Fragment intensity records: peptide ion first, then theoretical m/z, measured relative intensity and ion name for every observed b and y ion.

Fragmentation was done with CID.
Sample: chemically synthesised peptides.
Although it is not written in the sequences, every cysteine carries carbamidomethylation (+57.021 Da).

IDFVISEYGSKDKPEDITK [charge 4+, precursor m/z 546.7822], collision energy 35
181.126:1 (y3^2)
229.118:38 (b2)
248.160:1 (y2)
277.492:1 (y7^3)
303.161:1 (y5^2)
315.834:1 (y8^3)
351.687:2 (y6^2)
358.533:2 (y9^3)
361.245:4 (y3)
376.187:18 (b3)
387.543:2 (y10^3)
406.551:3 (y11^3)
415.735:3 (y7^2)
460.905:23 (y12^3)
473.248:2 (y8^2)
475.255:22 (b4)
476.271:9 (y4)
503.919:28 (y13^3)
527.272:19 (b14^3)
532.930:100 (y14^3)
570.286:1 (b15^3)
588.339:7 (b5)
605.314:12 (y5)
609.322:6 (y11^2)
620.316:1 (b11^2)
646.323:7 (b17^3)
675.371:4 (b6)
680.005:3 (b18^3)
690.854:74 (y12^2)
691.013:74 (y18^3)
702.367:10 (y6)
741.877:2 (b13^2)
755.375:9 (y13^2)
798.891:19 (y14^2)
804.414:2 (b7)
830.462:1 (y7)
854.925:1 (b15^2)
855.433:26 (y15^2)
912.439:1 (b16^2)
945.489:1 (y8)
967.477:1 (b8)
968.981:1 (b17^2)
978.502:1 (y17^2)
1073.584:1 (y9)
1217.637:1 (y11)

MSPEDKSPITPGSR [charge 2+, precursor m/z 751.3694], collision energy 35
219.080:1 (b2)
262.151:1 (y2)
316.133:1 (b3)
319.172:1 (y3)
364.208:1 (y7^2)
388.168:1 (b7^2)
416.225:25 (y4)
436.695:1 (b8^2)
445.175:2 (b4)
471.772:5 (y9^2)
493.237:1 (b9^2)
517.273:13 (y5)
529.285:5 (y10^2)
543.760:1 (b10^2)
560.202:8 (b5)
592.287:1 (b11^2)
593.807:1 (y11^2)
630.357:2 (y6)
642.333:100 (y12^2)
664.314:1 (b13^2)
685.849:13 (y13^2)
688.297:8 (b6)
727.410:64 (y7)
775.329:16 (b7)
814.442:54 (y8)
872.382:1 (b8)
942.537:22 (y9)
985.466:5 (b9)
1057.564:11 (y10)
1086.514:11 (b10)
1183.566:1 (b11)
1186.606:3 (y11)
1240.588:1 (b12)
1283.659:4 (y12)
1327.620:1 (b13)
1370.691:1 (y13)

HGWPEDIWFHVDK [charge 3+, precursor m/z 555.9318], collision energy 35
181.108:1 (y3^2)
191.087:1 (b3^2)
195.088:9 (b2)
239.614:3 (b4^2)
249.637:3 (y4^2)
262.140:8 (y2)
304.135:4 (b5^2)
323.171:8 (y5^2)
361.208:19 (y3)
361.648:19 (b6^2)
381.167:24 (b3)
416.211:44 (y6^2)
418.190:5 (b7^2)
472.753:61 (y7^2)
478.220:3 (b4)
498.267:42 (y4)
511.230:18 (b8^2)
530.267:26 (y8^2)
584.764:3 (b9^2)
594.788:2 (y9^2)
607.262:14 (b5)
643.314:48 (y10^2)
645.336:93 (y5)
653.294:26 (b10^2)
722.289:100 (b6)
736.354:22 (y11^2)
760.341:31 (b12^2)
764.865:16 (y12^2)
831.415:83 (y6)
835.373:79 (b7)
944.499:6 (y7)
1021.453:14 (b8)
1059.526:5 (y8)
1168.521:5 (b9)
1188.568:1 (y9)
1285.621:1 (y10)

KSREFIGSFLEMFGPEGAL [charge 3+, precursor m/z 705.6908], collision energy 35
203.139:1 (y2)
216.134:1 (b2)
251.143:1 (b4^2)
260.160:2 (y3)
372.235:1 (b3)
381.219:1 (b6^2)
389.203:1 (y4)
453.246:2 (b8^2)
486.256:4 (y5)
501.278:1 (b4)
526.780:5 (b9^2)
543.277:7 (y6)
583.322:12 (b10^2)
647.843:13 (b11^2)
648.346:13 (b5)
690.346:6 (y7)
713.363:3 (b12^2)
761.430:1 (b6)
786.898:23 (b13^2)
815.408:15 (b14^2)
818.452:2 (b7)
821.386:4 (y8)
905.484:2 (b8)
928.456:13 (b16^2)
950.429:3 (y9)
950.469:3 (y17^2)
956.967:40 (b17^2)
992.485:100 (b18^2)
1052.552:1 (b9)
1063.513:1 (y10)
1165.636:1 (b10)
1210.581:1 (y11)
1294.679:1 (b11)
1297.613:1 (y12)
1354.635:1 (y13)
1425.719:1 (b12)